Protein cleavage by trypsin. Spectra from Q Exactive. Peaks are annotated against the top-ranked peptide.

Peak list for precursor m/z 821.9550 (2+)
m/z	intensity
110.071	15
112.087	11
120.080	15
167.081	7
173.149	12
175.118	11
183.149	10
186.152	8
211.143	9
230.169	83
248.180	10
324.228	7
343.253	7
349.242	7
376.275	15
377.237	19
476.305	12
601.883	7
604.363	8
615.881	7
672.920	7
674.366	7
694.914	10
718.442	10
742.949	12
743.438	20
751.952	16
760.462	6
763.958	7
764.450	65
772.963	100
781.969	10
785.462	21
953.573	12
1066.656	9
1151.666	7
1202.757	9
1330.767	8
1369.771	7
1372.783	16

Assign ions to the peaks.
112.087 (immonium R-NH3); 120.080 (immonium F); 175.118 (y1); 230.169 (tag ion); 324.228 (int(PLL)); 349.242 (a1); 377.237 (b1); 476.305 (b2); 604.363 (b3); 615.881 (b8(2+)); 743.438 (b4-NH3); 760.462 (b4); 772.963 (parent-H3PO4(2+)); 785.462 (y7-H3PO4); 953.573 (b6-NH3); 1066.656 (b7-NH3)

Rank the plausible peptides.
(tmt)-FVQRPLLFAS(ph)R
ID confidence: 0.99